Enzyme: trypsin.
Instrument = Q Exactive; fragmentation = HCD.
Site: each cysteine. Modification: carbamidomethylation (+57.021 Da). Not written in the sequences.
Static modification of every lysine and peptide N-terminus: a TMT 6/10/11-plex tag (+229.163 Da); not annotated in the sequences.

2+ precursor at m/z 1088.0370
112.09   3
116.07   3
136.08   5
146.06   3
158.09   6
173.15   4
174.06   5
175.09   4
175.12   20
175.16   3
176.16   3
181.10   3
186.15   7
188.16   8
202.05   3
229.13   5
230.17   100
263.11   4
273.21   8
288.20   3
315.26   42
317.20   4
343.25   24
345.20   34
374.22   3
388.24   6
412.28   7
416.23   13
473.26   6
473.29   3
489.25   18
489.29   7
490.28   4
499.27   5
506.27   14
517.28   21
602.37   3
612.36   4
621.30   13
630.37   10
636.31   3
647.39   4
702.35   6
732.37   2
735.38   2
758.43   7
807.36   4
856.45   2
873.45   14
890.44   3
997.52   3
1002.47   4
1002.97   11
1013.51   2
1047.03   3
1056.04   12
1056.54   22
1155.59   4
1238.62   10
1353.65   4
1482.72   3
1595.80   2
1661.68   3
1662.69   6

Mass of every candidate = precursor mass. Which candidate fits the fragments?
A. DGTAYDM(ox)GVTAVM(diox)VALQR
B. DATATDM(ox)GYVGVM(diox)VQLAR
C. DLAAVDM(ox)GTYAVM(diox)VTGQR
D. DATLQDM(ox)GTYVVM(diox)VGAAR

Option D, DATLQDM(ox)GTYVVM(diox)VGAAR. Matched ions (b and y): 2 for A, 4 for B, 3 for C and 13 for D.

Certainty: very likely
Ion assignments:
175.12: y1
374.22: y4
473.29: y5
636.31: y6
735.38: y7
997.52: y9
1155.59: y11
345.20: b1
416.23: b2
517.28: b3
630.37: b4
758.43: b5
873.45: b6
158.09: y1-NH3
229.13: y2-NH3
1238.62: y12-CH4SO
1353.65: y13-CH4SO
499.27: b3-H2O
612.36: b4-H2O
1002.47: b7-H2O
1013.51: b8-CH4SO
317.20: a1
388.24: a2
489.29: a3
602.37: a4
1056.04: precursor-CH4SO^2+
112.09: R-NH3 immonium
136.08: Y immonium
230.17: cleaved tag
1056.54: precursor-CH4SO^2+ iso1